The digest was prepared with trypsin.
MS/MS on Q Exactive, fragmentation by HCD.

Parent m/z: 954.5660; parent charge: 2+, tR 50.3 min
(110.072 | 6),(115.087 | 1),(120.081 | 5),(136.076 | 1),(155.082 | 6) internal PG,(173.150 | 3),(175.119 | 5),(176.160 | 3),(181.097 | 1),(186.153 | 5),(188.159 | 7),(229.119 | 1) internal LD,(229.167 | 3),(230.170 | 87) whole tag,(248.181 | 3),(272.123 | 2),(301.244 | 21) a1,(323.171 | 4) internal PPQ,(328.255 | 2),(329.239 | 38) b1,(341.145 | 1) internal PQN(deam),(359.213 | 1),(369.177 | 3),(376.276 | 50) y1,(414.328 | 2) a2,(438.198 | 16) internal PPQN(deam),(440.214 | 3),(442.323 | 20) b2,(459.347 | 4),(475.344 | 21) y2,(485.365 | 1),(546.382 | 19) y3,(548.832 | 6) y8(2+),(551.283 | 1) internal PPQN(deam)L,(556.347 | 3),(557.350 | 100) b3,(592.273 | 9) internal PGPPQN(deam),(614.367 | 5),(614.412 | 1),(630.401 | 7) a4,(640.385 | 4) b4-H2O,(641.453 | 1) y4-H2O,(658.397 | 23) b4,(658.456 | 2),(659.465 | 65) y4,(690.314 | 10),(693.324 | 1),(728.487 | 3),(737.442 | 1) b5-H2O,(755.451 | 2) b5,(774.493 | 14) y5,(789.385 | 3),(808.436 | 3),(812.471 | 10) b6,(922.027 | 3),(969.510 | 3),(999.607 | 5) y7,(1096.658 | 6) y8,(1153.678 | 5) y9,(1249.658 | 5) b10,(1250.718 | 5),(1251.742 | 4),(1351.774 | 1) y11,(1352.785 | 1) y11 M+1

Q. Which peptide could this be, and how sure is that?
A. (tmt)-VLDTPGPPQN(deam)LAVK(tmt)
Estimated confidence: secure

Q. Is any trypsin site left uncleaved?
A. No, none.

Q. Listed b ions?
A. b1, b2, b3, b4, b5, b6 and b10.